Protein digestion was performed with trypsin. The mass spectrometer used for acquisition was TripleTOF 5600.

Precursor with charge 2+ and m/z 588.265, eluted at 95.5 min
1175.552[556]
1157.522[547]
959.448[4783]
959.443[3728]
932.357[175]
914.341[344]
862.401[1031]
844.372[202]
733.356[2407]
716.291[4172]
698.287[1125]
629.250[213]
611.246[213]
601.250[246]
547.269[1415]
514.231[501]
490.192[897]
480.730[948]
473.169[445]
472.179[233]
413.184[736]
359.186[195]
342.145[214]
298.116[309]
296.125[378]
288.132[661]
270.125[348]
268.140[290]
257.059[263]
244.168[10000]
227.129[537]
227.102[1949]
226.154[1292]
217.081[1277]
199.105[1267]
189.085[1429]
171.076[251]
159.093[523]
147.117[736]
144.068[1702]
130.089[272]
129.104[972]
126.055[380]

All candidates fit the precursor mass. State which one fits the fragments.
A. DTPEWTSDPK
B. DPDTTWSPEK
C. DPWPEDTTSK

A - DTPEWTSDPK.

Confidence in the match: 0.99
Fragment matches:
159.093	immonium W
189.085	a2
199.105	int(TP)
217.081	b2
226.154	y2-H2O
227.102	int(PE)
244.168	y2
270.125	int(WT-H2O)
288.132	int(WT)
296.125	b3-H2O
359.186	y3
413.184	int(PEW)
490.192	int(WTSD)
514.231	int(TPEW)
547.269	y5
611.246	b5-H2O
629.250	b5
716.291	int(PEWTSD)
733.356	y6
844.372	y7-H2O
862.401	y7
914.341	b8-H2O
932.357	b8
959.448	y8